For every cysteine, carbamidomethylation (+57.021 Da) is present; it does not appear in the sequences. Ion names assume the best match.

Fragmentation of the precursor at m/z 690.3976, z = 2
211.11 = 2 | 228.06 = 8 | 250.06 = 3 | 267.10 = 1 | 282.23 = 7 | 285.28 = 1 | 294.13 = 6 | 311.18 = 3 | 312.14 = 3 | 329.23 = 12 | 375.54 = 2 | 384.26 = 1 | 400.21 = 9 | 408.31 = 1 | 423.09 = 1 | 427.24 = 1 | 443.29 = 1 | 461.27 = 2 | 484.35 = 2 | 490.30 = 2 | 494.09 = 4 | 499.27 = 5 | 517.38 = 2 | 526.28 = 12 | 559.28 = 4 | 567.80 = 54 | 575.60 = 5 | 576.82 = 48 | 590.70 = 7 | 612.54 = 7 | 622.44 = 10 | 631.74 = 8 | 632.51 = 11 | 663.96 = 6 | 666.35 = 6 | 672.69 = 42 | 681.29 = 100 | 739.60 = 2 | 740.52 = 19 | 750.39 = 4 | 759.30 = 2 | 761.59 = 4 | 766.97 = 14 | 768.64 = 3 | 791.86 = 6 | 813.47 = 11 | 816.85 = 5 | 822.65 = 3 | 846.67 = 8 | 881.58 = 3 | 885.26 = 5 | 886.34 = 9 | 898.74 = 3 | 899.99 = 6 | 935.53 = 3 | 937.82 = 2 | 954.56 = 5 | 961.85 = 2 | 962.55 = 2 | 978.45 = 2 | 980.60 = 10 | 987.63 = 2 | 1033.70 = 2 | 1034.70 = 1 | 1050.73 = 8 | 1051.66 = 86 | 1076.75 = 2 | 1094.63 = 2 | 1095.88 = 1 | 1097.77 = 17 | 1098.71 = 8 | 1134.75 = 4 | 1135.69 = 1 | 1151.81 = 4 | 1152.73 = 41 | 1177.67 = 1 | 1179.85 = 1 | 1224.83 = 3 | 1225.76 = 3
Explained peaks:
* 681.29 = p-H2O++
* 1051.66 = y9+
* 576.82 = y10++
* 1152.73 = y10+
* 740.52 = y6+
* 526.28 = y9++
* 329.23 = b3+
* 980.60 = b9+
* 622.44 = b6-H2O+
* 400.21 = y3+
* 228.06 = b2+
* 954.56 = y8+
* 750.39 = b7-H2O+
* 1134.75 = y10-H2O+
* 312.14 = b3-NH3+
* 881.58 = b8+
* 311.18 = b3-H2O+
* 962.55 = b9-H2O+
* 1094.63 = b10+
* 211.11 = b2-NH3+
* 408.31 = b4-H2O+
* 1177.67 = b11-H2O+
Suggested sequence: VQTPTIQLVNTR(+10.01)
Match probability: 0.99
Mods: a heavy SILAC label on R12; Calculated mass: 1378.7808 Da; Precursor mass error: -0.1 ppm; Matched intensity: 53%; Cleavages seen: 7 of 11; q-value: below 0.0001; Order taken from the database: V1-Q2, T5-I6, Q7-L8, T11-R12

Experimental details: The sample was obtained from Staphylococcus aureus subsp. aureus str. Newman. Sample conditions: strain: Newman; material: cells; medium: chemically defined medium without methionine; treatment: methionine addition after methionine deprivation; dose: 10 mM methionine. Digest: trypsin. MS2 resolution: low (0.5 m/z tolerance).